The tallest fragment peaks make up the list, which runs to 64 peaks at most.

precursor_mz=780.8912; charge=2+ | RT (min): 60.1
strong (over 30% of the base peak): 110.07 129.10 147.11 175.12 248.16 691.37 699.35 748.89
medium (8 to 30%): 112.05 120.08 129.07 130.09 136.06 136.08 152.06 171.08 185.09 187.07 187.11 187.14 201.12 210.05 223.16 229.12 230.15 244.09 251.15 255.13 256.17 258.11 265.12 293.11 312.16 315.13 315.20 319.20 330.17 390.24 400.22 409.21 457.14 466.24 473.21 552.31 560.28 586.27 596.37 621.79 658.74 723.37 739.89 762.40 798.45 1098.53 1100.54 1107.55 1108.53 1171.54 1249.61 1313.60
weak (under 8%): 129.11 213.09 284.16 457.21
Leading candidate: DGQRIEPM(+15.99)LDAATK (prob. 99%)
PTMs: oxidation on M8
Molecular formula: C64H109N19O24S
Precursor error: +4.2 ppm
Matched intensity: 47%
Taxon: Caenorhabditis elegans
Residues the ladder does not order: G2-R4, I5-E6, P7-D10
Assignments:
  129.10 y1-H2O
  129.11 Imm-R
  130.09 y1-NH3
  147.11 y1
  230.15 y2-H2O
  248.16 y2
  258.11 internal DAA
  319.20 y3
  390.24 y4
  457.21 b4
  473.21 internal PM(+15.99)LD
  586.27 b10²⁺
  621.79 b11²⁺
  691.37 y13-CH4SO²⁺
  699.35 b6
  723.37 y13²⁺
  748.89 precursor-CH4SO²⁺
  1107.55 b10-CH4SO
  1171.54 b10
  1249.61 b12-CH4SO
  1313.60 b12

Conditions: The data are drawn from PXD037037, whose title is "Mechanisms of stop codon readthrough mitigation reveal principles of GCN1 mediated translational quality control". The study's record names Caenorhabditis elegans and Homo sapiens. Proteolysis: trypsin. Data were collected with HCD fragmentation on Q Exactive HF.